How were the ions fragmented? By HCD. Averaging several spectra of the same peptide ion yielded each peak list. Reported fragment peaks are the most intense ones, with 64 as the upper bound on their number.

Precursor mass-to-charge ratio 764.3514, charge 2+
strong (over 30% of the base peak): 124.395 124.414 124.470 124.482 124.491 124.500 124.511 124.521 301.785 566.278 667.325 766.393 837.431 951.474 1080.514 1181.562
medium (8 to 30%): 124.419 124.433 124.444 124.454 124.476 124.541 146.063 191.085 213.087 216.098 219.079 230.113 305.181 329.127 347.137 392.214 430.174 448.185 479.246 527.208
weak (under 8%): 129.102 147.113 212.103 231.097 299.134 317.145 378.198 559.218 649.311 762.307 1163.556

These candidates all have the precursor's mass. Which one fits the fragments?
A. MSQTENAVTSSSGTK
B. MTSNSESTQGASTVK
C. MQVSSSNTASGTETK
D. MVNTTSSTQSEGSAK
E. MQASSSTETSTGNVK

It's A: MSQTENAVTSSSGTK. How many b and y ions match? 15 for A, 1 for B, 1 for C, 3 for D and 1 for E.

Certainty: firm, 99%
Assigned peaks:
| m/z | ion |
|---|---|
| 129.102 | y1-H2O |
| 147.113 | y1 |
| 191.085 | a2 |
| 212.103 | internal QT-H2O |
| 213.087 | internal TE-H2O |
| 216.098 | internal SQ |
| 219.079 | b2 |
| 230.113 | internal QT |
| 231.097 | internal TE |
| 299.134 | internal SQT-H2O |
| 305.181 | y3 |
| 317.145 | internal SQT |
| 329.127 | b3-H2O |
| 347.137 | b3 |
| 392.214 | y4 |
| 430.174 | b4-H2O |
| 448.185 | b4 |
| 479.246 | y5 |
| 559.218 | b5-H2O |
| 566.278 | y6 |
| 649.311 | y7-H2O |
| 667.325 | y7 |
| 762.307 | b7 |
| 766.393 | y8 |
| 837.431 | y9 |
| 951.474 | y10 |
| 1080.514 | y11 |
| 1163.556 | y12-H2O |
| 1181.562 | y12 |